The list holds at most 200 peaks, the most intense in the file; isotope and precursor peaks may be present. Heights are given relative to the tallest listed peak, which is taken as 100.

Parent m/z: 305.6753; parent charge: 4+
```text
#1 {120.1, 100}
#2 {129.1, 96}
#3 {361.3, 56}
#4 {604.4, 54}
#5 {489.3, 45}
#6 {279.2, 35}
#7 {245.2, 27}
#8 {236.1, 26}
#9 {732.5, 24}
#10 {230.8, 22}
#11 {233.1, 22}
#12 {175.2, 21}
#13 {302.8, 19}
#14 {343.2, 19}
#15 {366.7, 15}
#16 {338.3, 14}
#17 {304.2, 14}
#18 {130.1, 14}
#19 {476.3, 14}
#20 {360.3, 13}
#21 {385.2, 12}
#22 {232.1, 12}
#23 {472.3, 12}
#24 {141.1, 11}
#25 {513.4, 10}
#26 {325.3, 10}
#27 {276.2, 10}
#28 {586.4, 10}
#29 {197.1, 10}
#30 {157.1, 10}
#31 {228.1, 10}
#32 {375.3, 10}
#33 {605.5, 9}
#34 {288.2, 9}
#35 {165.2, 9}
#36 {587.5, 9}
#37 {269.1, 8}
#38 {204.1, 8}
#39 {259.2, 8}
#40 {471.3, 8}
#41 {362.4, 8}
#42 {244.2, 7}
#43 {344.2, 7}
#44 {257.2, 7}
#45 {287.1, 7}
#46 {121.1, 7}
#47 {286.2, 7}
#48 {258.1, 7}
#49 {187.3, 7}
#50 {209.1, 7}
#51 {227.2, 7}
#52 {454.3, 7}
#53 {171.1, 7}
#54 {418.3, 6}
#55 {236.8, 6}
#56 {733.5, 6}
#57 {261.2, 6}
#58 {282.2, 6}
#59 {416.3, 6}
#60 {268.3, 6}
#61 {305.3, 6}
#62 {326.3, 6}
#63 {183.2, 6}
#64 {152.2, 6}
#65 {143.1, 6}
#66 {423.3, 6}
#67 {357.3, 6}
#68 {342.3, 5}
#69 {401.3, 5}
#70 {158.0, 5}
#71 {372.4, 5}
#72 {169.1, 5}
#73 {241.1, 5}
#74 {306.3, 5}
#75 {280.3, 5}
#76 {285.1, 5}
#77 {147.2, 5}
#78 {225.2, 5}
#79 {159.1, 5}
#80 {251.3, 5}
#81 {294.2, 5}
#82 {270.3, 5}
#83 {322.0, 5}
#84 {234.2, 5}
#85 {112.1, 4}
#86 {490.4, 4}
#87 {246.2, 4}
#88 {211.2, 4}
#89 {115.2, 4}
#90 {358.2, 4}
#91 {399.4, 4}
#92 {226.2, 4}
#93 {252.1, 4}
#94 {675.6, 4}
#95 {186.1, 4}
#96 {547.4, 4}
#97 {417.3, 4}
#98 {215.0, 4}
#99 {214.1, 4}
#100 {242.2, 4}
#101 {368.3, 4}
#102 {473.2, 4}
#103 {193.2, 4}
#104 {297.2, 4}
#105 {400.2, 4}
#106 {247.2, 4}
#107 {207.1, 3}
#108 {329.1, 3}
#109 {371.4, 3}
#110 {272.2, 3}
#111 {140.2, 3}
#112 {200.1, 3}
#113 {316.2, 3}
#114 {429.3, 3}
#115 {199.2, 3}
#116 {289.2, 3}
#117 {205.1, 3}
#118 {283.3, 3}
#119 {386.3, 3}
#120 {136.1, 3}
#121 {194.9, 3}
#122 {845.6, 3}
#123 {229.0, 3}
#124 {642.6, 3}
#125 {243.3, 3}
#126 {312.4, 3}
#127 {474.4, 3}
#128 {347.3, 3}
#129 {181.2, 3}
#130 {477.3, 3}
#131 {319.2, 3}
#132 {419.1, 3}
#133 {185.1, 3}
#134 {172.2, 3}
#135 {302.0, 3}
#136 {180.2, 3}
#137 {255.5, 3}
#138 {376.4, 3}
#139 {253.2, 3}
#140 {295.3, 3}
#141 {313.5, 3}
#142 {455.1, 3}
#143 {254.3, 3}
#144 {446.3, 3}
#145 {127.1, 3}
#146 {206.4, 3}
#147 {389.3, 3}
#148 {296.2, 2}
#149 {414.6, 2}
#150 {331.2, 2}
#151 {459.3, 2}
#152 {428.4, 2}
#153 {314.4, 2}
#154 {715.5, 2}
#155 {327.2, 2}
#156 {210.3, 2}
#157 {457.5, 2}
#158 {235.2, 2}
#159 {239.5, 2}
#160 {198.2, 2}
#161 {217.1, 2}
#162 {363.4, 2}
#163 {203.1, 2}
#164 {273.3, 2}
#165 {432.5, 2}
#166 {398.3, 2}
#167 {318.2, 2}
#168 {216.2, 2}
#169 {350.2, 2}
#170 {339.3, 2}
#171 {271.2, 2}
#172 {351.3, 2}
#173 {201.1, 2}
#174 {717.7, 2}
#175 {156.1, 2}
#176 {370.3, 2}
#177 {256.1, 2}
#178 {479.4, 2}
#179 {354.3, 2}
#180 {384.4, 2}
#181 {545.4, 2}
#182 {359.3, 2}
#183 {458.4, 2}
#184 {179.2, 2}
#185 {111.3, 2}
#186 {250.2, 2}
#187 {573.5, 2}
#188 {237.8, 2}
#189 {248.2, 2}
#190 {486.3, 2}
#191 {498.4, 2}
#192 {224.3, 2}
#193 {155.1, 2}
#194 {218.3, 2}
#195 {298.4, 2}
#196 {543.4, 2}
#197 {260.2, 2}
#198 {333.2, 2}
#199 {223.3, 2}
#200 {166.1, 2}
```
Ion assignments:
120.1  Imm-F
129.1  y1-H2O
147.2  y1
204.1  y2
228.1  b2
302.8  y5 2+
338.3  y6 2+
343.2  y3-NH3
360.3  y3
375.3  b3
376.4  b3 isotope
472.3  y4-NH3
473.2  y4-NH3 isotope
489.3  y4
490.4  y4 isotope
604.4  y5
605.5  y5 isotope
732.5  y7
733.5  y7 isotope
Candidate: VKFLGADERGK
Reliability: almost certain, 99%
Monoisotopic mass: 1218.6721 Da
Intensity explained: 32%
Cleavages seen: 9 of 10
Source protein: Polyribonucleotide nucleotidyltransferase (pnp, A9W8P8)
Residues: 675-685
Precursor neutral mass: 1218.672 Da

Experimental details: Sample organism: Methylorubrum extorquens PA1. Experimental condition: strain: PA1; material: bacterial cells. Peptides were produced with trypsin as the protease. Tandem mass spectra were obtained on Orbitrap Fusion by means of HCD fragmentation. Low-resolution MS/MS; allow 0.5 m/z on fragment masses.